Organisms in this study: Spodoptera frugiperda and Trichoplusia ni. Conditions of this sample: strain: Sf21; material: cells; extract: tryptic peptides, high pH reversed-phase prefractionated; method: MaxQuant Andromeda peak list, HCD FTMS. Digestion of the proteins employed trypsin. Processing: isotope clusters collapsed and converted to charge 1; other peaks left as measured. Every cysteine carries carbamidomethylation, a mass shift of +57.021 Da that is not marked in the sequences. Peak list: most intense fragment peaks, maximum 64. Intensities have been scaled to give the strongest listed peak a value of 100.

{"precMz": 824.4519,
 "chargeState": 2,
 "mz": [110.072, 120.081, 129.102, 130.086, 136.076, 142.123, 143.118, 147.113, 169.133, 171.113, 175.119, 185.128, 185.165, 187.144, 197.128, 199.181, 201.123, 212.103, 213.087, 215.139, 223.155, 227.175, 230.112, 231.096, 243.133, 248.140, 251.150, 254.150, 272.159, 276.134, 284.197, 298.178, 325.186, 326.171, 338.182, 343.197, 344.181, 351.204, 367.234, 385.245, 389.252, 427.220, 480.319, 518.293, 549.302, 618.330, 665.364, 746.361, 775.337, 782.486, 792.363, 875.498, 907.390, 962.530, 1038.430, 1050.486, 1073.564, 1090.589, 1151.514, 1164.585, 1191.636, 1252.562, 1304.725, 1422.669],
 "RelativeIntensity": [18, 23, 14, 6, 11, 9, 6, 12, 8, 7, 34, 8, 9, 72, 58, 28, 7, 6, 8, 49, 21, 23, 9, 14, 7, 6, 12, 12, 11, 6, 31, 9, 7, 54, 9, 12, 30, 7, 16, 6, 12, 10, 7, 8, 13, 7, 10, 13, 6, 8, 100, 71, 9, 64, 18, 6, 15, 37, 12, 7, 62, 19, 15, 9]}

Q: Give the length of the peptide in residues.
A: Peptide length = 14 residues.

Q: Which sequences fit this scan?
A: LTELTQSPLFETLR
Probability correct: 0.99
Lower-ranked matches: none close

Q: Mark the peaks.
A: 120.081 is imm F, 175.119 is y1+, 187.144 is a2+, 197.128 is b2-H2O+, 212.103 is internal-TQ-H2O, 213.087 is internal-TE-H2O, 215.139 is b2+, 230.112 is internal-TQ, 231.096 is internal-TE, 243.133 is internal-EL, 298.178 is internal-SPL, 325.186 is internal-LTQ-H2O, 326.171 is b3-H2O+, 343.197 is internal-LTQ, 344.181 is b3+, 389.252 is y3+, 518.293 is y4+, 665.364 is y5+, 875.498 is y7+, 962.530 is y8+, 1073.564 is y9-NH3+, 1090.589 is y9+, 1191.636 is y10+, 1304.725 is y11+